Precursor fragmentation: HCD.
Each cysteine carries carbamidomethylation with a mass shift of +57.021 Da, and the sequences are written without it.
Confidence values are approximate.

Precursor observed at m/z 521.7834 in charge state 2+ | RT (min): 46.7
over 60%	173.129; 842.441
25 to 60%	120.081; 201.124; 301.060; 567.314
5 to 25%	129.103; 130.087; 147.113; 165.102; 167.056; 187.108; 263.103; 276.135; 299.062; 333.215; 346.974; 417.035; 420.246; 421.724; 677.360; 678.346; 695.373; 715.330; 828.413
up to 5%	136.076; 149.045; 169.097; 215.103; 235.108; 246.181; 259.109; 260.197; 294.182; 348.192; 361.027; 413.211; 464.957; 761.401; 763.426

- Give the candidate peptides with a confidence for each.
  - SLFQFSSVK (secure, 99%)

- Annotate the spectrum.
  Imm-F: 120.081
y1-18: 129.103
y1-17: 130.087
y1: 147.113
SV-18 internal: 169.097
a2: 173.129
SV internal: 187.108
b2: 201.124
FS internal: 235.108
y2: 246.181
FQ internal: 276.135
y3: 333.215
b3: 348.192
y7-17(2+): 413.211
y4: 420.246
y7(2+): 421.724
y5: 567.314
y6-18: 677.360
y6-17: 678.346
y6: 695.373
y7: 842.441

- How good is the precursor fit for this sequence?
  Compared with the calculated m/z (521.7820), the error amounts to +2.6 ppm.

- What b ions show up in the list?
  b2 and b3.

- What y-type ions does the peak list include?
  y1, y2, y3, y4, y5, y6 and y7.

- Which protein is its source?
  DNA excision repair protein ERCC-6-like (ERCC6L, Q2NKX8), residues 1049 to 1057.